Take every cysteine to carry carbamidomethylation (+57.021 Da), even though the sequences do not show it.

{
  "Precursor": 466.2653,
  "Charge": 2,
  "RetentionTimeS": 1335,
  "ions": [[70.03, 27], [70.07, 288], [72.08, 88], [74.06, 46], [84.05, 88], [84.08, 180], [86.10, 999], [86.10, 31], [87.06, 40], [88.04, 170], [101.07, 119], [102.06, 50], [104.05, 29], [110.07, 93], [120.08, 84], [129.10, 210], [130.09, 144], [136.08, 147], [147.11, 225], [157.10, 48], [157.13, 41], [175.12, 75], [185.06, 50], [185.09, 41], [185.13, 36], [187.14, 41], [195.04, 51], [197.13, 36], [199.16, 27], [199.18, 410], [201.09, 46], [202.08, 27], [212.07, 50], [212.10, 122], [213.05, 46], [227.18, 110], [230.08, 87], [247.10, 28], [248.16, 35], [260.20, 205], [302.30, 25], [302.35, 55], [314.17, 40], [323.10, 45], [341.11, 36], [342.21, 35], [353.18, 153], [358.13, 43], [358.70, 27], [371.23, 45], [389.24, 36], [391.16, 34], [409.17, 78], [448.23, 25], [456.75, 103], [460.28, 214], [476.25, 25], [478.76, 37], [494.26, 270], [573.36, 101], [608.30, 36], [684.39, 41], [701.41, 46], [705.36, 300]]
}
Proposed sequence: ILPNPSYK (prob. 95%)
PTMs: none | Formula: C44H70N10O12 | Bonds covered: 4 of 7 | Observed mass: 930.516 Da
Assignments: {"70.07": "imm P", "84.08": "imm K-NH3", "86.10": "imm L/I", "87.06": "imm N", "129.10": "y1-H2O+", "130.09": "y1-NH3+", "136.08": "imm Y", "147.11": "y1+", "157.10": "PS-CO internal", "185.09": "PS internal", "199.18": "a2+", "212.10": "PN internal", "227.18": "b2+", "353.18": "y6++", "476.25": "y4-H2O+", "494.26": "y4+", "608.30": "y5+", "705.36": "y6+"}
Likely also present: DNQIAELK/2 at m/z 465.75, with b2+ 230.08, y2+ 260.20, b3+ 358.13, y3+ 389.24, y4+ 460.28, y5+ 573.36

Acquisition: Sample species: Giardia duodenalis assemblage B. Trophozoite pellets lysed in 8 M urea, reduced, alkylated, acetone precipitated, trypsin digested; 500 ng injected in triplicate on EASY-nLC 1000 C18 60 min gradient, Q Exactive HF, top-15 data-dependent acquisition. The sample: strain: WBC6; material: trophozoites; genotype: wild type (untransfected); medium: modified TYI-S-33. Proteins were cut into peptides with trypsin. Which instrument and fragmentation? Q Exactive HF and HCD.